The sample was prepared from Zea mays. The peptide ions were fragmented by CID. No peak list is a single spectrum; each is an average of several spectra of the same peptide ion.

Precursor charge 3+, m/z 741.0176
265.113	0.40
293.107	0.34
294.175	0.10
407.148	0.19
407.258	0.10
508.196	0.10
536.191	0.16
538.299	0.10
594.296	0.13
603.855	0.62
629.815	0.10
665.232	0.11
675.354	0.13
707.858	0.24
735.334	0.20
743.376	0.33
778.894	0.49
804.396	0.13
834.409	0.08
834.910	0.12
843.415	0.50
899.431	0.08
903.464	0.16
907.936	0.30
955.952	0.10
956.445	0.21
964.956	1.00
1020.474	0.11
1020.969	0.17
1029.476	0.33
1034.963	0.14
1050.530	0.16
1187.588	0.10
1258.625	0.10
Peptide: YENEEAAGVAHFVEHMLFK
ID confidence: secure
Could also be: none
Formula: C101H145N25O30S; Theoretical neutral mass: 2220.0310 Da; Bonds covered: 16 of 18
Peak assignments: 265.113 is a2, 293.107 is b2, 294.175 is y2, 407.148 is b3, 407.258 is y3, 508.196 is a4, 536.191 is b4, 538.299 is y4, 594.296 is y9²⁺, 629.815 is y10²⁺, 665.232 is b5, 675.354 is y5, 707.858 is y12²⁺, 735.334 is precursor-NH3³⁺, 743.376 is y13²⁺, 778.894 is y14²⁺, 804.396 is y6, 834.409 is y15-H2O²⁺, 834.910 is y15-H2O²⁺+i, 843.415 is y15²⁺, 903.464 is y7, 907.936 is y16²⁺, 955.952 is y17-H2O²⁺, 956.445 is y17-NH3²⁺, 964.956 is y17²⁺, 1020.474 is y18-H2O²⁺, 1020.969 is y18-NH3²⁺, 1029.476 is y18²⁺, 1050.530 is y8, 1187.588 is y9, 1258.625 is y10